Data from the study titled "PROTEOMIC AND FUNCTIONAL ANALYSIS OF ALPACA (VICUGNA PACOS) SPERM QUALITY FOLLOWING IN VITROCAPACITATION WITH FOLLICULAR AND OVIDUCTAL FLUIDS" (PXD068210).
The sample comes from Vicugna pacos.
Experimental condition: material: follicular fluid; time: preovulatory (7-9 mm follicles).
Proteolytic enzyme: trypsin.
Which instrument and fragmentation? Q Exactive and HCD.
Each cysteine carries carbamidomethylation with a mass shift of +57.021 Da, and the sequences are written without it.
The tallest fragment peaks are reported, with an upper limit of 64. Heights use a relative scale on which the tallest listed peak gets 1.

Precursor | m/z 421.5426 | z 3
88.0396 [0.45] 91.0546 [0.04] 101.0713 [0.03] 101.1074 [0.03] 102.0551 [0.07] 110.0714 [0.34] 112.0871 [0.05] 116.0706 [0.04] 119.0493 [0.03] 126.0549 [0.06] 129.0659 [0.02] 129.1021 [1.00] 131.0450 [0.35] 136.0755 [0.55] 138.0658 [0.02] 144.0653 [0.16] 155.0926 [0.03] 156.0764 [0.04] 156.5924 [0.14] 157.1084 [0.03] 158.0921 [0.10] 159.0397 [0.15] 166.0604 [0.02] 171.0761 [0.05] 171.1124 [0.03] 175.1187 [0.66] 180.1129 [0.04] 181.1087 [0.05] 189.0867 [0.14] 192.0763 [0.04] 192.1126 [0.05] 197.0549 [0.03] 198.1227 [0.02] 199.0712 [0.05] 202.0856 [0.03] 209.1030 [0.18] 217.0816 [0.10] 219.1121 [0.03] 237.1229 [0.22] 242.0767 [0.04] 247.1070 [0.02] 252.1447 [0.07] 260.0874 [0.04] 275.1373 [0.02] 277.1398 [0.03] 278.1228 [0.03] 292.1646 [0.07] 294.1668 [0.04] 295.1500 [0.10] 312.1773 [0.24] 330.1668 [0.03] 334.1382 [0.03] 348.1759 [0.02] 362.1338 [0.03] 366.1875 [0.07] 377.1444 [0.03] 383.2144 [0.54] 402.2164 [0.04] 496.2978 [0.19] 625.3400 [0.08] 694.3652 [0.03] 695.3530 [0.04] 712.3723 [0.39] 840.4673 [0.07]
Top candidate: [Carbamyl]-DTYKSEIAHR
Estimated probability: 70%
Alternatives: DTYK[Carbamyl]SEIAHR - 20%
Organism: Vicugna pacos | Precursor neutral mass: 1261.606 Da
Assigned peaks under the best match: [(88.0396, "imm(D)"), (101.1074, "imm(K)"), (102.0551, "imm(E)"), (110.0714, "imm(H)"), (112.0871, "imm(R-NH3)"), (131.0450, "a1"), (136.0755, "imm(Y)"), (156.5924, "y2^2"), (157.1084, "y1-H2O"), (158.0921, "y1-NH3"), (159.0397, "b1"), (175.1187, "y1"), (181.1087, "internal AH-CO"), (189.0867, "internal SE-CO"), (192.1126, "y3^2"), (199.0712, "internal SE-H2O"), (209.1030, "internal AH"), (217.0816, "internal SE"), (242.0767, "b2-H2O"), (260.0874, "b2"), (292.1646, "internal YK"), (294.1668, "y2-H2O"), (295.1500, "y2-NH3"), (312.1773, "y2"), (330.1668, "internal SEI"), (348.1759, "y6-NH3^2"), (366.1875, "y3-NH3"), (383.2144, "y3"), (496.2978, "y4"), (625.3400, "y5"), (694.3652, "y6-H2O"), (695.3530, "y6-NH3"), (712.3723, "y6"), (840.4673, "y7")]